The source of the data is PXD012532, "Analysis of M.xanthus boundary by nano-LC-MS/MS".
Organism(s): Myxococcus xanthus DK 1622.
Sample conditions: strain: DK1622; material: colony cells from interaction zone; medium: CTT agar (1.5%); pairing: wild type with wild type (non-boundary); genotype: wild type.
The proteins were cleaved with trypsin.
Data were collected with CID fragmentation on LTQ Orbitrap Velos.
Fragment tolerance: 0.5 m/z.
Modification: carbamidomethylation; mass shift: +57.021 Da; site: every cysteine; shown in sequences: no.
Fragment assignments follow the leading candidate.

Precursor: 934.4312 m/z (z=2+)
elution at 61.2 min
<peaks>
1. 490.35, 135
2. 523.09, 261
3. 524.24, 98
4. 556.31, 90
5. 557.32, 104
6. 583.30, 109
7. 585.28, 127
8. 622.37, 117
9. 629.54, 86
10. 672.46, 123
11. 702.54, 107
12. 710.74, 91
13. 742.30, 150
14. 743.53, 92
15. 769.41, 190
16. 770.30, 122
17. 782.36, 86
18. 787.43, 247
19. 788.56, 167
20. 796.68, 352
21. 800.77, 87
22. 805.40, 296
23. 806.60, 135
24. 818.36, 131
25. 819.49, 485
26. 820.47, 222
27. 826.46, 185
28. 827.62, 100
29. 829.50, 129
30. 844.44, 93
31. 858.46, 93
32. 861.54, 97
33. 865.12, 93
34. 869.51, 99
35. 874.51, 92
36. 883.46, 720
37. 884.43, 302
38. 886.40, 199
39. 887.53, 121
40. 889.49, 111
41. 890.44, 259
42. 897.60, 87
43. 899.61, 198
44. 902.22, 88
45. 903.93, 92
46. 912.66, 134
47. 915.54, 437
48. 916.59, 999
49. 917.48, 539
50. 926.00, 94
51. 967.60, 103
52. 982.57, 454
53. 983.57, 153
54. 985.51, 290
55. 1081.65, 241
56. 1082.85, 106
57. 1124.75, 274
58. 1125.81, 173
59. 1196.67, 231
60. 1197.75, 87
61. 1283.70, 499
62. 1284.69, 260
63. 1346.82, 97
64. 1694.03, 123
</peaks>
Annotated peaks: 557.32: a5; 585.28: b5; 622.37: y5; 672.46: b6; 769.41: y6 or b7-H2O; 787.43: b7; 796.68: y15²⁺; 826.46: y7; 827.62: y7 isotope; 858.46: a8; 869.51: b8-NH3; 883.46: y8; 884.43: y8 isotope; 886.40: b8; 887.53: b8 isotope; 967.60: b9-H2O; 982.57: y9; 983.57: y9 isotope; 985.51: b9; 1081.65: y10; 1196.67: y11; 1197.75: y11 isotope; 1283.70: y12; 1284.69: y12 isotope
Candidate: YINGHSDVVGGFVCTSR - very likely
Modifications: only the fixed ones; Error: -10.9 ppm; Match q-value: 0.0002; Neutral mass: 1866.848 Da